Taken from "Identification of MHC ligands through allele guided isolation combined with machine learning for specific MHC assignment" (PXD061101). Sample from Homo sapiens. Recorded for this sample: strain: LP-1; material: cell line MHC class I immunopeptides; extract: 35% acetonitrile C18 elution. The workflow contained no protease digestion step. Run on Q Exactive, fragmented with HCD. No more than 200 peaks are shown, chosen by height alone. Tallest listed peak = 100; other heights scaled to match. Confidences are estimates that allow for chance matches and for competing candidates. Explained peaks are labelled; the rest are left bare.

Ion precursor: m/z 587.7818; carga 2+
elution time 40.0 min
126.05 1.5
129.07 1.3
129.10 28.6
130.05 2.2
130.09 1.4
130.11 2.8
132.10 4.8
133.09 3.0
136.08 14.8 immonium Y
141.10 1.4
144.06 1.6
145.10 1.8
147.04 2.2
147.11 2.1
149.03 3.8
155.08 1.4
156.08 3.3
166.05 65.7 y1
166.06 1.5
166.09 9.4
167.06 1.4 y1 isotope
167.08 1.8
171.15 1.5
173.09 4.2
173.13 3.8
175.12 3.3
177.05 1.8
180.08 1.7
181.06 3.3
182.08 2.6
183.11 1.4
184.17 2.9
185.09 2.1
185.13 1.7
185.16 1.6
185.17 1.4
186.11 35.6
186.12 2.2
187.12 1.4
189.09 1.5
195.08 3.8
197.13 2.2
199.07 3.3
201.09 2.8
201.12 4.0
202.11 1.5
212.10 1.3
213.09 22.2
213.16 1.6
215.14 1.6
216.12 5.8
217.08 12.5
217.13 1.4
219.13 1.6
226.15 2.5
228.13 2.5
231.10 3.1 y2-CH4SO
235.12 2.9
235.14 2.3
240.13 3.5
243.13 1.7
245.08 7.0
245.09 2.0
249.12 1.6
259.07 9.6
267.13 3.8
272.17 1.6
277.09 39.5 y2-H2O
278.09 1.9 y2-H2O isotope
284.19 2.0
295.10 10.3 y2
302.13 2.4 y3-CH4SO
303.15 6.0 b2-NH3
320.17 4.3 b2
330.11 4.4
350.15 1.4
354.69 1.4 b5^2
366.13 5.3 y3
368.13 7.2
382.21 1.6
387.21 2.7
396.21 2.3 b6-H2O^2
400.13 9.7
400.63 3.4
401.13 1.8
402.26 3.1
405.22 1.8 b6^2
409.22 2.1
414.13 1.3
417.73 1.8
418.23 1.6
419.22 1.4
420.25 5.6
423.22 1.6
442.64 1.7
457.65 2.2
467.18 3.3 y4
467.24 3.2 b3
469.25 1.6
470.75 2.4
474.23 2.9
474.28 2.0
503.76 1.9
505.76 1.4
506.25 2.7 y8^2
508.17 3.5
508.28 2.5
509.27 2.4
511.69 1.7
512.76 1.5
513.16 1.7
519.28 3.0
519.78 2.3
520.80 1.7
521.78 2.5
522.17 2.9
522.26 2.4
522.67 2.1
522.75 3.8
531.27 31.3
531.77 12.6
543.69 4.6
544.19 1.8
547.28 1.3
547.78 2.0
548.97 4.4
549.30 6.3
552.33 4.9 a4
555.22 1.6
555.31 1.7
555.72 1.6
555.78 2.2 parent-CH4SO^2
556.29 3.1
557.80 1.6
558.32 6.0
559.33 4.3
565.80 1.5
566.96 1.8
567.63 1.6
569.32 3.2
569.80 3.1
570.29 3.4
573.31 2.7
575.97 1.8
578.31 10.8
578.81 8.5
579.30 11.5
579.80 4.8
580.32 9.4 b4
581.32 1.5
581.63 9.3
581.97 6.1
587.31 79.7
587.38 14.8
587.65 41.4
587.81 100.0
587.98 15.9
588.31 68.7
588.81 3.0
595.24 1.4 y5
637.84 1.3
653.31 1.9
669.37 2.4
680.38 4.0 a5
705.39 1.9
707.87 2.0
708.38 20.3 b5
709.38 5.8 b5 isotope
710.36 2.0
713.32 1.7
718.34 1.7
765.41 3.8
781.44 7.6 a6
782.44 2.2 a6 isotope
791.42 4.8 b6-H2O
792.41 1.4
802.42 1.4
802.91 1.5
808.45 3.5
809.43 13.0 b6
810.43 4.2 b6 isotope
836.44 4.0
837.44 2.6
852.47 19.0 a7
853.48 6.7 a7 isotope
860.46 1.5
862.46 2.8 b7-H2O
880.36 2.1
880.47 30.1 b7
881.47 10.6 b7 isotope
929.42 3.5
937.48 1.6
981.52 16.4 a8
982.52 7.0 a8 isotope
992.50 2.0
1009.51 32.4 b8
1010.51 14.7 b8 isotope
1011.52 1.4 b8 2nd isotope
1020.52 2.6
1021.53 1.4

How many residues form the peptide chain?
It has 9 residues.

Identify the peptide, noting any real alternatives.
1. YRFLQTAEM[Oxidation] (99%)

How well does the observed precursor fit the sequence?
We calculate m/z 587.7817, so the error is +0.2 ppm.

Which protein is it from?
Nonsense-mediated mRNA decay factor SMG9 (SMG9, Q9H0W8), residues 331 to 339.